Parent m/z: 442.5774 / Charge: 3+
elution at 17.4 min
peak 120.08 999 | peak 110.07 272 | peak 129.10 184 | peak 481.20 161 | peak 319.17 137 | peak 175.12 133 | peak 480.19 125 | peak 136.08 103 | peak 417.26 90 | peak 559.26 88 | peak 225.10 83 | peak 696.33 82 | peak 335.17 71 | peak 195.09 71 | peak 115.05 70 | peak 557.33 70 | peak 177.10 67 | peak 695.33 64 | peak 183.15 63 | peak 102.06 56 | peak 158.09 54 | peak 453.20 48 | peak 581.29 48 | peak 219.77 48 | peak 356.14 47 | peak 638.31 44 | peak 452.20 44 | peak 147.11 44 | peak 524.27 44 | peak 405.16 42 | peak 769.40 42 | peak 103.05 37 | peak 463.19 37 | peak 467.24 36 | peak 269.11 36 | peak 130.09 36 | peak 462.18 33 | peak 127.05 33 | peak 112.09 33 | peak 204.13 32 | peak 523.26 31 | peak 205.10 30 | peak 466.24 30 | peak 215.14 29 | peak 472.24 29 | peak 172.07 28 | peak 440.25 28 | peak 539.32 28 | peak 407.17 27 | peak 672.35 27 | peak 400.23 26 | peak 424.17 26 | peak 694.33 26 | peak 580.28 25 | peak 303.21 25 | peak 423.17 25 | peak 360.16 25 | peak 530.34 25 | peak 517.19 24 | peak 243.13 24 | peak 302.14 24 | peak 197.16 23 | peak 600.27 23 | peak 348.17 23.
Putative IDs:
1) KLESVPISHMGK (0.90)
Mods: none
Bonds covered: 7 of 11
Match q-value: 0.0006
Species: Plasmodium falciparum
Measured neutral mass: 1324.710 Da
Order not fixed by the main ion series: K1-E3, S4-V5, S8-H9
Peak identities: 147.11 y1 +K, 204.13 y2 +G, 335.17 y3 +M, 559.26 y5 +SH, 672.35 y6 +I, 769.40 y7 +P, 319.17 y9^3 +SV, 557.33 b5, 129.10 y1-18, 130.09 y1-17, 440.25 b4-18, 539.32 b5-18, 102.06 imm(E), 110.07 imm(H)

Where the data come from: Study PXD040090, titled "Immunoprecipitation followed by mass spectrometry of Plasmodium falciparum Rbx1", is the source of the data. organism=Plasmodium falciparum 3D7. Interaction partners of the Plasmodium falciparum RING-box protein Rbx1 were identified by Myc-Trap immunoprecipitation from parasites episomally expressing myc-tagged PfRbx1. Wild type D10 parasites processed the same way served as the control, with three experiments each. Sample conditions: genotype: episomal PfRbx1-myc expression; treatment: Myc-Trap immunoprecipitation; extract: anti-Myc immunoprecipitate eluate. Enzymatic digestion was performed using trypsin. Mass spectrometer: Q Exactive HF. Fragmentation method: HCD.